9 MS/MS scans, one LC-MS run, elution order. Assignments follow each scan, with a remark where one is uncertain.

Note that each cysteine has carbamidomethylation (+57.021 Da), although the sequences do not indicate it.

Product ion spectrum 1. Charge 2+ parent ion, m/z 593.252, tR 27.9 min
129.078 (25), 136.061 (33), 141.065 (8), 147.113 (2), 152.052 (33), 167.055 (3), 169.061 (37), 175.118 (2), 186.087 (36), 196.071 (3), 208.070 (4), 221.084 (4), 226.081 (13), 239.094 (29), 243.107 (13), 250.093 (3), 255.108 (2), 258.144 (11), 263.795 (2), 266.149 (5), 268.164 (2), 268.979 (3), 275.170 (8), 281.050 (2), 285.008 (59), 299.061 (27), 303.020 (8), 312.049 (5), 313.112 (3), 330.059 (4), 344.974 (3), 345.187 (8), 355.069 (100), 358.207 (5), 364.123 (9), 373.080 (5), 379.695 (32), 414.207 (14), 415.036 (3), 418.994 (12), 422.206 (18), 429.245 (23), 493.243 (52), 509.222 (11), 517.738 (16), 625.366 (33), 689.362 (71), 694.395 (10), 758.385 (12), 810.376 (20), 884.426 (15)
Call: GQGSS(ph)PVAM(ox)QK
Assignment confidence: 98%
Calculated monoisotopic mass: 1184.4897 Da
Cleavages seen: 7 of 10
Measured neutral mass: 1184.489 Da
Residues whose order the peaks leave open: G1-Q2, S4-S5, P6-V7
Fragment assignments: {"y1": 147.113, "b2-NH3": 169.061, "b2": 186.087, "b3-NH3": 226.081, "b3": 243.107, "y2-NH3": 258.144, "int(PVA)": 268.164, "y2": 275.170, "b4-NH3": 313.112, "y6++": 345.187, "y3-CH4SO": 358.207, "int(S(ph)PV)": 364.123, "y7-H3PO4++": 379.695, "y3": 422.206, "y4-CH4SO": 429.245, "y4": 493.243, "y6-CH4SO": 625.366, "y6": 689.362, "y7-H3PO4": 758.385}

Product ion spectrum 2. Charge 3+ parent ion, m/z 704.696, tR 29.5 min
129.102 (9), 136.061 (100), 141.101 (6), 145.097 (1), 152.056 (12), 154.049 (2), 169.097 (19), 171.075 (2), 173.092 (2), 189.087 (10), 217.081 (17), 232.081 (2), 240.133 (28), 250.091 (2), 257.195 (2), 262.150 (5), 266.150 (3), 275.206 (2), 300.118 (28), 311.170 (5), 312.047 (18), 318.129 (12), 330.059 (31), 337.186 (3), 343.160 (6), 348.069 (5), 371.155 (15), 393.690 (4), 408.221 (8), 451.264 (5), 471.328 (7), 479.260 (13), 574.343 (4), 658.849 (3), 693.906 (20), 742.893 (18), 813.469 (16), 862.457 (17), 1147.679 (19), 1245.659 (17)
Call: SETAPAAPAAPAPAEKT(ph)PVKK
Assignment confidence: 90%
Calculated monoisotopic mass: 2111.0664 Da
Cleavages seen: 8 of 20
Measured neutral mass: 2111.066 Da
Residues whose order the peaks leave open: S1-E2, P5-A7, P8-A9, P11-T17, P18-V19
Fragment assignments: {"y1-H2O": 129.102, "int(AP-CO)": 141.101, "int(TA-CO)": 145.097, "int(AP)": 169.097, "int(TA)": 173.092, "a2": 189.087, "b2": 217.081, "int(APA)": 240.133, "y2-H2O": 257.195, "int(PAP)": 266.150, "y2": 275.206, "b3-H2O": 300.118, "int(APAA)": 311.170, "b3": 318.129, "int(PAAP)": 337.186, "b4-H2O": 371.155, "int(PAAPA)": 408.221, "y4": 471.328, "int(PAAPAA)": 479.260, "y11-H3PO4++": 574.343, "y12++": 658.849, "y14-H3PO4++": 693.906, "y14++": 742.893, "y17-H3PO4++": 813.469, "y17++": 862.457, "y11-H3PO4": 1147.679, "y11": 1245.659}

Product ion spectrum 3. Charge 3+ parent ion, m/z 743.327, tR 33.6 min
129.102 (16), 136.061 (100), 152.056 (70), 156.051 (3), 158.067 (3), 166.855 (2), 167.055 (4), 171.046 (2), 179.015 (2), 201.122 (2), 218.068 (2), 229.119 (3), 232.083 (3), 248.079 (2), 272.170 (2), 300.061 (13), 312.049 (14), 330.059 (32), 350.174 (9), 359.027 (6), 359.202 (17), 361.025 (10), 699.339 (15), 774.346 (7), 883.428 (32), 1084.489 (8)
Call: KTEMDKS(ph)PFNSPSPQDSPR
Assignment confidence: 65%
Competing matches: KTEMDKSPFNS(ph)PSPQDSPR [15%]; KT(ph)EMDKSPFNSPSPQDSPR [10%]
Too few site-determining ions to place the modification firmly.
Measured neutral mass: 2226.959 Da
Fragment assignments, taking the likeliest candidate: {"y2": 272.170, "y6++": 350.174, "y3": 359.202, "y6": 699.339, "y8": 883.428, "y10": 1084.489}

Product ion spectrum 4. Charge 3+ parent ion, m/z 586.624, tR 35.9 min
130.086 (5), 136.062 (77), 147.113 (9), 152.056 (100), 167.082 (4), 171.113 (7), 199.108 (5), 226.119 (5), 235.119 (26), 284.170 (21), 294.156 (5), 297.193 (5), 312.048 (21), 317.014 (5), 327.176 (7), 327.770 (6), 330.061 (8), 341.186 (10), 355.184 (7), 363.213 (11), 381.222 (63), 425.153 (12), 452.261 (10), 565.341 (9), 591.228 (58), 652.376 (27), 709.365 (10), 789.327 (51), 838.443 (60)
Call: TRS(ph)PSPTLGESLAPHK
Assignment confidence: 85%
Competing matches: T(ph)RSPSPTLGESLAPHK [10%]; TRSPS(ph)PTLGESLAPHK [5%]
Too few site-determining ions to place the modification firmly.
Calculated monoisotopic mass: 1756.8509 Da
Cleavages seen: 8 of 15
Measured neutral mass: 1756.850 Da
Residues whose order the peaks leave open: T1-S3, P4-L8, G9-E10
Fragment assignments, taking the likeliest candidate: {"y1-NH3": 130.086, "y1": 147.113, "int(LG)": 171.113, "int(PT)": 199.108, "int(PH)": 235.119, "y2": 284.170, "b3-H3PO4": 327.176, "b7-H3PO4++": 355.184, "y3-H2O": 363.213, "y3": 381.222, "b3": 425.153, "y4": 452.261, "y5": 565.341, "b5-H2O": 591.228, "y6": 652.376, "b7-H3PO4": 709.365, "b7-H2O": 789.327, "y8": 838.443}

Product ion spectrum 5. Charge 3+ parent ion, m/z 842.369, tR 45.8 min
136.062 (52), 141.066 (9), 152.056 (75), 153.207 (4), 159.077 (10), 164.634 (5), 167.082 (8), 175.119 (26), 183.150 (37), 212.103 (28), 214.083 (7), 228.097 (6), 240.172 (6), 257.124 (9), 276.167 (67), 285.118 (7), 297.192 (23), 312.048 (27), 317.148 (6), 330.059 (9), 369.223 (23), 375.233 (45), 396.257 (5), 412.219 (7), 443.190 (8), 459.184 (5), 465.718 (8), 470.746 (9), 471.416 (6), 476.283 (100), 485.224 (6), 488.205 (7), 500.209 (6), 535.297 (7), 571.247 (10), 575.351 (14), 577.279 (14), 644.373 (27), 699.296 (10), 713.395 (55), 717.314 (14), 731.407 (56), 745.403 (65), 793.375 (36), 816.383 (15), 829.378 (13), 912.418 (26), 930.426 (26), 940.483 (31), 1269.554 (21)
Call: ASASGSGAQVGGPISSGS(ph)SASS(ph)VTVTR
Assignment confidence: 25%
Competing matches: ASASGSGAQVGGPISSGSS(ph)ASS(ph)VTVTR [20%]; ASASGSGAQVGGPISS(ph)GSSASS(ph)VTVTR [20%]; ASASGSGAQVGGPIS(ph)SGSSASS(ph)VTVTR [20%]
Too few site-determining ions to place the modification firmly.
Measured neutral mass: 2524.085 Da
Fragment assignments, taking the likeliest candidate: {"b2-H2O": 141.066, "b2": 159.077, "y1": 175.119, "b3-H2O": 212.103, "int(GAQ)": 257.124, "y2": 276.167, "b4": 317.148, "y3": 375.233, "b6-H2O": 443.190, "y4": 476.283, "y9-H2O++": 485.224, "b7-H2O": 500.209, "b8-H2O": 571.247, "y5": 575.351, "y6-H3PO4": 644.373, "b9": 717.314, "y7-H3PO4": 731.407, "b10": 816.383, "y7": 829.378, "b12-H2O": 912.418, "b12": 930.426}

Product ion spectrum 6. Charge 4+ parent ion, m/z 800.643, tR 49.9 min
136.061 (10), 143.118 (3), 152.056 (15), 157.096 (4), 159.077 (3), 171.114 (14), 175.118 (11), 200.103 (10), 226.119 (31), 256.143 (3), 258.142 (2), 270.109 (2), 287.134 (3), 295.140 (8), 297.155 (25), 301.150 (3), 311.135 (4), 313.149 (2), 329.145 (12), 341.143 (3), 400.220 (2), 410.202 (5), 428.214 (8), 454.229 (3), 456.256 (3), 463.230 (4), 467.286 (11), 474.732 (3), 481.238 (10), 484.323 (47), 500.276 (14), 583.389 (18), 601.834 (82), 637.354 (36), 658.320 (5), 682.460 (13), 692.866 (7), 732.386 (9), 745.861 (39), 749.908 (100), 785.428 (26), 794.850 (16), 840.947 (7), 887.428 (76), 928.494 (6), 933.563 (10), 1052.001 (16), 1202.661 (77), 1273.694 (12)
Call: VASGPSPGEGIS(ph)PQSAQAPQAPGDNHVVPVLR
Assignment confidence: 50%
Competing matches: VASGPS(ph)PGEGISPQSAQAPQAPGDNHVVPVLR [30%]; VAS(ph)GPSPGEGISPQSAQAPQAPGDNHVVPVLR [5%]
Too few site-determining ions to place the modification firmly.
Measured neutral mass: 3198.543 Da
Fragment assignments, taking the likeliest candidate: {"a2": 143.118, "int(AS)": 159.077, "b2": 171.114, "y1": 175.118, "int(AQ)": 200.103, "int(PQ)": 226.119, "b3": 258.142, "int(PGD)": 270.109, "int(QSA)": 287.134, "int(PQS-H2O)": 295.140, "b4-H2O": 297.155, "int(PQS)": 313.149, "int(SGPS)": 329.145, "int(PGEG)": 341.143, "int(PGEGI)": 454.229, "y8++": 467.286, "b6-H2O": 481.238, "y4": 484.323, "y14+++": 500.276, "y5": 583.389, "y11++": 601.834, "y12++": 637.354, "y6": 682.460, "y13-NH3++": 692.866, "y14++": 749.908, "y15++": 785.428, "y16-NH3++": 840.947, "y18++": 928.494, "y8": 933.563, "y11": 1202.661, "y12": 1273.694}

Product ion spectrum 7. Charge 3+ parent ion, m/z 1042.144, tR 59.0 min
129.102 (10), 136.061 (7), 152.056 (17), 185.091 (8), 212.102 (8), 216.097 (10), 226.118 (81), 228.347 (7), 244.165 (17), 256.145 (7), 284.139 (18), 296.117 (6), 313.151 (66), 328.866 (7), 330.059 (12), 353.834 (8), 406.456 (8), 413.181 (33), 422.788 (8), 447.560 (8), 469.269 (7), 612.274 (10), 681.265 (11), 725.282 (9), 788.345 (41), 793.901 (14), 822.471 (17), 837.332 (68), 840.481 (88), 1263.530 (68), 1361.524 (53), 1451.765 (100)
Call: KPSLVSDLPWEGAAPQSPSFS(ph)GSEDSGSPK
Assignment confidence: 25%
Competing matches: KPSLVSDLPWEGAAPQSPSFSGSEDSGS(ph)PK [20%]; KPSLVSDLPWEGAAPQSPSFSGSEDS(ph)GSPK [5%]
Too few site-determining ions to place the modification firmly.
Measured neutral mass: 3123.410 Da
Fragment assignments, taking the likeliest candidate: {"y1-H2O": 129.102, "int(PS)": 185.091, "int(QS)": 216.097, "int(PQ)": 226.118, "y2": 244.165, "int(PW-CO)": 256.145, "int(PW)": 284.139, "int(PQS)": 313.151, "int(PWE)": 413.181, "b9++": 469.269, "int(PWEGAA)": 612.274, "y13++": 681.265, "y8-H2O": 788.345, "b8-H2O": 822.471, "y16++": 837.332, "b8": 840.481, "y13": 1361.524}

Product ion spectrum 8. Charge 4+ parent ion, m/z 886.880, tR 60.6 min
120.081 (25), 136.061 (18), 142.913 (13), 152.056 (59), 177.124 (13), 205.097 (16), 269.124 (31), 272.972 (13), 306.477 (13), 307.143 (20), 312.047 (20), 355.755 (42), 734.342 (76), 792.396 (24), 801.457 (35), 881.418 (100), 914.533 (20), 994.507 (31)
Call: GFVPAGES(ph)SSEAGGENYKDADECLLFGQEICK
Assignment confidence: 15%
Competing matches: GFVPAGESSS(ph)EAGGENYKDADECLLFGQEICK [15%]; GFVPAGESS(ph)SEAGGENYKDADECLLFGQEICK [15%]; GFVPAGESSSEAGGENY(ph)KDADECLLFGQEICK [10%]
Too few site-determining ions to place the modification firmly.
Measured neutral mass: 3543.491 Da
Fragment assignments, taking the likeliest candidate: {"immonium F": 120.081, "b2": 205.097, "y2": 307.143, "y6": 734.342, "y7": 881.418, "y8": 994.507}

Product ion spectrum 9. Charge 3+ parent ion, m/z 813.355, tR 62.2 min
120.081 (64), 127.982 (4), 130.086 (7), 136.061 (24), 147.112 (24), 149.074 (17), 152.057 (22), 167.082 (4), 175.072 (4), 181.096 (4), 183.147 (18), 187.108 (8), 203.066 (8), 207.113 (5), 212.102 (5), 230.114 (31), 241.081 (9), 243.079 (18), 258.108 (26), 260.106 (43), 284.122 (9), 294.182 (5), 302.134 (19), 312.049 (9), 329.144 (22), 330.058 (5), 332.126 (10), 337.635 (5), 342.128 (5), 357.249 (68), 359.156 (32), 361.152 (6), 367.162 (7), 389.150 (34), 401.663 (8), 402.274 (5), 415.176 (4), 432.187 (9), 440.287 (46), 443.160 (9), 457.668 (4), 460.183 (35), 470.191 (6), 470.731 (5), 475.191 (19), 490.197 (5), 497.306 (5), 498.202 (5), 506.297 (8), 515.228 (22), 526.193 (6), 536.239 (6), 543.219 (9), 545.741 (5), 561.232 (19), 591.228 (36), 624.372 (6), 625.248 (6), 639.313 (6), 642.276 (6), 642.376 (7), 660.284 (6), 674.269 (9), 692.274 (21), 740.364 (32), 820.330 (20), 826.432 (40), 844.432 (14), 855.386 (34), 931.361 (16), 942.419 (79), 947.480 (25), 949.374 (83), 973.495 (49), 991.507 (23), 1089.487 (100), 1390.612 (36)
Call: MQEAMTQEVSDVFSDTTT(ph)PIK
Assignment confidence: 98%
Calculated monoisotopic mass: 2437.0430 Da
Cleavages seen: 15 of 20
Measured neutral mass: 2437.043 Da
Residues whose order the peaks leave open: M1-Q2, S10-V12, T17-T18, P19-I20
Fragment assignments: {"immonium F": 120.081, "y1-NH3": 130.086, "y1": 147.112, "int(SD-CO)": 175.072, "int(VS)": 187.108, "int(SD)": 203.066, "int(TQ-H2O)": 212.102, "int(TQ)": 230.114, "b2-NH3": 243.079, "int(QE)": 258.108, "b2": 260.106, "int(VSD-H2O)": 284.122, "int(VSD)": 302.134, "int(QEA)": 329.144, "int(EAM)": 332.126, "y3": 357.249, "int(TQE)": 359.156, "a3": 361.152, "b3": 389.150, "y4-H3PO4": 440.287, "b4-NH3": 443.160, "b4": 460.183, "int(MTQE)": 490.197, "y9-H2O++": 536.239, "b5": 591.228, "y5": 639.313, "y6-H3PO4": 642.376, "b6-H2O": 674.269, "b6": 692.274, "y6": 740.364, "b7": 820.330, "y8-H3PO4": 844.432, "y7": 855.386, "b8-H2O": 931.361, "y8": 942.419, "b8": 949.374, "y9-H3PO4": 991.507, "y9": 1089.487, "y12": 1390.612}

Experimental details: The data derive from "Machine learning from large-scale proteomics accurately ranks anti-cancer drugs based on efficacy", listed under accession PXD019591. Organism of origin: Homo sapiens. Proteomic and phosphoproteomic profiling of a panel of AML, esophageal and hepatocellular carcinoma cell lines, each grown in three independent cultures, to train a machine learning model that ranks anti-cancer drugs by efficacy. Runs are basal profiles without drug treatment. The sample: material: cancer cell line. Proteolysis: trypsin. Run on Q Exactive Plus.